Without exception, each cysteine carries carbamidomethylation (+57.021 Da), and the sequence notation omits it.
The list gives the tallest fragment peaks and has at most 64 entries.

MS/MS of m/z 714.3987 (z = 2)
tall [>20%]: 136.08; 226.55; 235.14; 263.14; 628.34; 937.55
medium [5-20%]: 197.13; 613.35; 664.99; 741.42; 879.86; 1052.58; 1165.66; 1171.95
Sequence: YVIDPVIPENLR, probability 90%
Molecular formula: C66H106N16O19 | Theoretical neutral mass: 1426.7820 Da | Explained intensity: 68% | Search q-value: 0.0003 | Source protein: S-adenosylmethionine synthase (metK, H9UAG0) | Precursor neutral mass: 1426.783 Da
Marked peaks:
| m/z | ion |
|---|---|
| 937.55 | y8 |
| 235.14 | a2 |
| 628.34 | y5 |
| 263.14 | b2 |
| 136.08 | Imm-Y |
| 1052.58 | y9 |
| 197.13 | PV internal |
| 741.42 | y6 |
| 1165.66 | y10 |

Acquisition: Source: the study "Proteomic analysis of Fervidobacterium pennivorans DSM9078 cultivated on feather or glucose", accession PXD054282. The sample comes from Fervidobacterium pennivorans DSM 9078. The sample: strain: DSM 9078; genome: CP003260. The enzyme used for digestion was trypsin. Mass spectrometer: Orbitrap Exploris 480.